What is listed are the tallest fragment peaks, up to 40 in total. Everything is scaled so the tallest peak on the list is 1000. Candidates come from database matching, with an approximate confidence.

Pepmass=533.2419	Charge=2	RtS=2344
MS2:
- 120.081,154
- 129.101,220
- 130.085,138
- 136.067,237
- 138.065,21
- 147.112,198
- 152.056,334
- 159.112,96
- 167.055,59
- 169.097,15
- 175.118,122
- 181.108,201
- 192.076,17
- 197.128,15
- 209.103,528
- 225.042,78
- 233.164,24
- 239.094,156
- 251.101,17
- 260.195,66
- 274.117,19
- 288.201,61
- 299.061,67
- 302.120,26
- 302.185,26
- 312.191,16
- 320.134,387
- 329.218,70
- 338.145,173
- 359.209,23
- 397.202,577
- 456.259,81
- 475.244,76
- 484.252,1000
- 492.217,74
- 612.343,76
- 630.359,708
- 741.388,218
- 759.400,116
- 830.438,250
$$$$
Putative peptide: HAEPGFS[+79.9663]LK [confident]
Modifications: phosphorylation on S7 | Elemental formula: C45H69N12O16P | Theoretical neutral mass: 1064.4692 Da | Matched intensity: 64% | Bond coverage: 5 of 8 | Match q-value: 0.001 | Protein match: Membrane-associated tyrosine- and threonine-specific cdc2-inhibitory kinase (PKMYT1, Q99640) | Position in protein: 34-42 | Species: Homo sapiens | Observed mass: 1064.469 Da | Order not shown by the fragments: H1-A2, P4-G5, F6-S7
Ions assigned: 484.252 (p-H3PO4(2+)), 630.359 (y6-H3PO4), 209.103 (b2), 320.134 (b3-H2O), 830.438 (y8-H3PO4), 129.101 (y1-H2O), 181.108 (a2), 147.112 (y1), 338.145 (b3), 120.081 (F immonium), 130.085 (y1-NH3), 759.400 (y7-H3PO4), 492.217 (b5), 329.218 (y3-H3PO4), 260.195 (y2)

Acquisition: Species sampled: Homo sapiens. Conditions of this sample: material: cancer cell line. Digestion protease: trypsin. What were the spectra measured on? Q Exactive Plus.